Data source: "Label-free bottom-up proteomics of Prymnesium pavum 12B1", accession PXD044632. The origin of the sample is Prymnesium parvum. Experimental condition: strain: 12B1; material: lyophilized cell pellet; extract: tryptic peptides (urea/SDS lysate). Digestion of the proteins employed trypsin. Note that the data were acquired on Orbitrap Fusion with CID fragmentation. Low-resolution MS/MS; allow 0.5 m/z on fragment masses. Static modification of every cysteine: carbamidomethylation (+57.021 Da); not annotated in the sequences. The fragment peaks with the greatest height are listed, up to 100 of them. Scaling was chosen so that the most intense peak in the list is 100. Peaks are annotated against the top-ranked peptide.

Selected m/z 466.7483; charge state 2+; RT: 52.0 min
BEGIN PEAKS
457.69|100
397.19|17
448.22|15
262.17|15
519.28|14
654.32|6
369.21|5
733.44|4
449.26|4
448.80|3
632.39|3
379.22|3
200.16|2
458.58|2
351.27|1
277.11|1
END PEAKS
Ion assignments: 262.17 [y2 +SR], 448.22 [y3 +W], 519.28 [y4 +A], 632.39 [y5 +L], 733.44 [y6 +T], 200.16 [b2 +QA], 397.19 [b4-NH3], 654.32 [b6-NH3], 457.69 [p-H2O 2+]
Match: QATLAWSR
Confidence: 99%
Chemical formula: C41H65N13O12
Precursor error: -5.9 ppm
Share of listed intensity explained: 91%
Bonds covered: 5 of 7
Species: Prymnesium parvum
Observed mass: 931.482 Da
Order taken from the database: Q1-A2, S7-R8